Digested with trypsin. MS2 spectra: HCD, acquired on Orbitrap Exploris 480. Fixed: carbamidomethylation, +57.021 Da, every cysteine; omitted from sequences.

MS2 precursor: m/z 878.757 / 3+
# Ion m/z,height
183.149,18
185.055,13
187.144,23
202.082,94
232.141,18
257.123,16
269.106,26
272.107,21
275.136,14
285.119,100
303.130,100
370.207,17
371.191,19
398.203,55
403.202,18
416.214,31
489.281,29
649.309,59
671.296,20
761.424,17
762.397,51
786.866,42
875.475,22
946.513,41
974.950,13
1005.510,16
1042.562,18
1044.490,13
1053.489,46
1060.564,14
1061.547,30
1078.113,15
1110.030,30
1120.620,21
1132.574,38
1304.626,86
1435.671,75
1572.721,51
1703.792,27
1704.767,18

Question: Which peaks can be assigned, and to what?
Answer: b2-NH3+ (185.055), b2+ (202.082), y2+ (232.141), int MH (269.106), a3+ (275.136), b3-H2O+ (285.119), b3+ (303.130), int ADAL (371.191), b4-H2O+ (398.203), int IGTM (403.202), b4+ (416.214), y5+ (489.281), y6+ (649.309), y7+ (762.397), y15++ (786.866), y8+ (875.475), y9+ (946.513), y20-H2O++ (1044.490), y20++ (1053.489), y10+ (1061.547), y21++ (1110.030), y11+ (1132.574), y13+ (1304.626), y14+ (1435.671), y15+ (1572.721), y16+ (1703.792)

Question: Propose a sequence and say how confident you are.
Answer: SNTLIGTMLMHMGDADALLCGTVGR, probability 99%

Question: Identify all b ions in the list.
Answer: b2, b3 and b4.

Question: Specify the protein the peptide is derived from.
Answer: NADP-dependent fused malic enzyme oxidoreductase phosphotransacetylase (maeB, Q1LQ12), residues 550 to 574.